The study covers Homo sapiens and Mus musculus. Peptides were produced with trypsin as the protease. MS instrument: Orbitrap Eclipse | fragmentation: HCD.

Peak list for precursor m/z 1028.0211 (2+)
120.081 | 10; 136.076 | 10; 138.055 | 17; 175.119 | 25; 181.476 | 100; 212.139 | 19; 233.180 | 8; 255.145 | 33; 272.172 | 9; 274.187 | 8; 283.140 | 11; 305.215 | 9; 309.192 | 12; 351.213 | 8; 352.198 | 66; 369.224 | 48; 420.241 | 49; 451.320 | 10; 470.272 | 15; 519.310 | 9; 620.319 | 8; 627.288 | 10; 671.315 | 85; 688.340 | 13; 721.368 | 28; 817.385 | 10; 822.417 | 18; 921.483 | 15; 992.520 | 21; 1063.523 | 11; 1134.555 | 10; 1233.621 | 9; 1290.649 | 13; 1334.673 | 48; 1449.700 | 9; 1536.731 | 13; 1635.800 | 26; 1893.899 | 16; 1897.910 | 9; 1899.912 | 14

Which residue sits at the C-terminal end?
Arginine, written R.

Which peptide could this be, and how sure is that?
#1 (+304.21)-DVSDTVAFVEW(+31.99)TPPR	probable, 90%

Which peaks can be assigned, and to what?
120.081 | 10 immonium F; 136.076 | 10 none; 138.055 | 17 none; 175.119 | 25 y(1); 181.476 | 100 none; 212.139 | 19 none; 233.180 | 8 none; 255.145 | 33 y(2)-NH3; 272.172 | 9 y(2); 274.187 | 8 none; 283.140 | 11 none; 305.215 | 9 intact tag; 309.192 | 12 none; 351.213 | 8 y(3)-H2O; 352.198 | 66 y(3)-NH3; 369.224 | 48 y(3); 420.241 | 49 b(1); 451.320 | 10 none; 470.272 | 15 y(4); 519.310 | 9 b(2); 620.319 | 8 none; 627.288 | 10 none; 671.315 | 85 y(5)-NH3; 688.340 | 13 y(5); 721.368 | 28 b(4); 817.385 | 10 y(6); 822.417 | 18 b(5); 921.483 | 15 b(6); 992.520 | 21 b(7); 1063.523 | 11 y(8); 1134.555 | 10 y(9); 1233.621 | 9 y(10); 1290.649 | 13 none; 1334.673 | 48 y(11); 1449.700 | 9 y(12); 1536.731 | 13 y(13); 1635.800 | 26 y(14); 1893.899 | 16 none; 1897.910 | 9 none; 1899.912 | 14 none

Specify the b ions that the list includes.
b1, b2, b4, b5, b6 and b7.

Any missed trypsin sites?
No missed sites.

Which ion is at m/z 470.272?
At m/z 470.272: y(4), corresponding to the last 4 residues (TPPR), charge 1+.